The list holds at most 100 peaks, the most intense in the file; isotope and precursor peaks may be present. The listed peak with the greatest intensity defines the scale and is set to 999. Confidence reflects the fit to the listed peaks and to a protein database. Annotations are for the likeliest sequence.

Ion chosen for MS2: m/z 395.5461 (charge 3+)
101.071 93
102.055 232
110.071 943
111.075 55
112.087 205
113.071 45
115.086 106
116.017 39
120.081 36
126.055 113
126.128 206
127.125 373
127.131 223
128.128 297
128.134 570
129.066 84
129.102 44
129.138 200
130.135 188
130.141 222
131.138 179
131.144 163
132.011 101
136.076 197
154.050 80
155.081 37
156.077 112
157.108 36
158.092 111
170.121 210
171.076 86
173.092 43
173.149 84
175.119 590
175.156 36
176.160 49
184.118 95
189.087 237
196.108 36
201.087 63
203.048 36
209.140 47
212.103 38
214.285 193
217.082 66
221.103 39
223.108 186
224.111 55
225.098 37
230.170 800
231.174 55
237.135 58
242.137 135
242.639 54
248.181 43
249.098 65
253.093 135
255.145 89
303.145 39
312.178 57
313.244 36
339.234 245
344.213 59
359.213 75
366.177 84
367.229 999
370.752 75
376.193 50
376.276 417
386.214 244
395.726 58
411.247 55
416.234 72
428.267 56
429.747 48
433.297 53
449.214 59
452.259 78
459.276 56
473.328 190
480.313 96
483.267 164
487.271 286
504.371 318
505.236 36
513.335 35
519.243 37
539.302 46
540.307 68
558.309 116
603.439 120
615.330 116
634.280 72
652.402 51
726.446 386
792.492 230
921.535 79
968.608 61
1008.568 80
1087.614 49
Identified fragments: 102.055: Imm-E; 112.087: Imm-R-NH3; 126.128: tag reporter; 127.125: tag reporter; 127.131: tag reporter; 128.128: tag reporter; 128.134: tag reporter; 129.138: tag reporter; 130.135: tag reporter; 130.141: tag reporter; 131.138: tag reporter; 131.144: tag reporter; 157.108: y1-H2O; 158.092: y1-NH3; 175.119: y1; 230.170: tag ion; 231.174: tag ion iso1; 242.137: y5(2+); 242.639: y5(2+) iso1; 255.145: y2-NH3; 359.213: b1; 376.193: y9-H2O(2+); 386.214: y4; 416.234: b2; 459.276: a3; 483.267: y5; 487.271: b3; 558.309: b4; 615.330: b5
Interpretation: (tmt)-EGAAGSPGGPR
ID confidence: 99%
Molecular formula: C46[13C]4H82N15[15N]O17
Calculated monoisotopic mass: 1183.6148 Da
Share of listed intensity explained: 42%
Backbone bonds with an ion: 8 of 10
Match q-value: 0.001
Protein match: Smoothelin (SMTN, P53814)
Species: Homo sapiens
Residues whose order the peaks leave open: G8-P10

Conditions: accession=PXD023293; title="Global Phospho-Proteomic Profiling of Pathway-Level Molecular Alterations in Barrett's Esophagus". Derived from Homo sapiens. Sample conditions: material: esophageal biopsy; multiplexed: Barrett's esophagus, paired adjacent normal and non-Barrett's control biopsies. The sample was digested using trypsin. MS/MS acquired on Q Exactive HF-X. The software merged each recognised isotope cluster into one peak at charge 1.